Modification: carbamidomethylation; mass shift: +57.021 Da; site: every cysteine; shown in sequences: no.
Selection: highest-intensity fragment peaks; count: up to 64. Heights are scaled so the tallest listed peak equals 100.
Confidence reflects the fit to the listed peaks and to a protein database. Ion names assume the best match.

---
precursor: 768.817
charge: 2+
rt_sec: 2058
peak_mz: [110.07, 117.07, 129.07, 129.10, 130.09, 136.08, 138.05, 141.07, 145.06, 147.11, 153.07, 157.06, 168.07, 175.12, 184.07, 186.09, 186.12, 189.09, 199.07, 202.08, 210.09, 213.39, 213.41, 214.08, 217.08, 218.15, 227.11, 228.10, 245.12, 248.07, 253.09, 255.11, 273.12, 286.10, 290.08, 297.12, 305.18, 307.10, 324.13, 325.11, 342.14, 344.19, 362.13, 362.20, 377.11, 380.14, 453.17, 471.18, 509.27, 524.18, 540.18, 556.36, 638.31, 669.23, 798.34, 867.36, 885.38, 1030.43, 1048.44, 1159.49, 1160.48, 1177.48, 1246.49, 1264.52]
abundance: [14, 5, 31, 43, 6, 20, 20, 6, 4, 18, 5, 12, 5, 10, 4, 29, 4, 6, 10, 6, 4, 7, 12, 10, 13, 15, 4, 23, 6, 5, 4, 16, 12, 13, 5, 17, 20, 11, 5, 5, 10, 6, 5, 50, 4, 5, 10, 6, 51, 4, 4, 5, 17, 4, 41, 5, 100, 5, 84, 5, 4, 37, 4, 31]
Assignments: 147.11 y1 +K, 218.15 y2 +A, 305.18 y3 +S, 362.20 y4 +G, 509.27 y5 +F, 638.31 y6 +E, 798.34 y7 +C, 885.38 y8 +S, 1048.44 y9 +Y, 1177.48 y10 +E, 1264.52 y11 +S, 129.07 b2 +AG, 186.09 b3 +G, 273.12 b4 +S, 129.10 y1-H2O, 130.09 y1-NH3, 344.19 y4-H2O, 1030.43 y9-H2O, 255.11 b4-H2O, 342.14 b5-H2O, 471.18 b6-H2O, 245.12 a4, 117.07 int(GS-CO), 145.06 int(GS), 184.07 int(GGS-H2O), 189.09 int(SE-CO), 199.07 int(SE-H2O), 202.08 int(GGS), 217.08 int(SE), 248.07 int(SC), 290.08 int(CE), 377.11 int(SCE), 380.14 int(SEY), 524.18 int(SCEF), 540.18 int(EYSC), 136.08 immonium Y
Leading candidate: AGGSSEYSCEFGSAK
Conf.: 0.99
Calculated mass: 1535.6198 Da
Matched intensity: 76%
Bonds covered: 13 of 14
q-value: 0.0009
Source protein: Phosphate carrier protein, mitochondrial (DPMN_000466, A0A9D4MIA6)
Residues: 25-39
Taxon: Dreissena polymorpha
Measured neutral mass: 1535.619 Da

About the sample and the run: The sample was obtained from Dreissena polymorpha. Protein cleavage by trypsin. Acquisition was done on Q Exactive HF.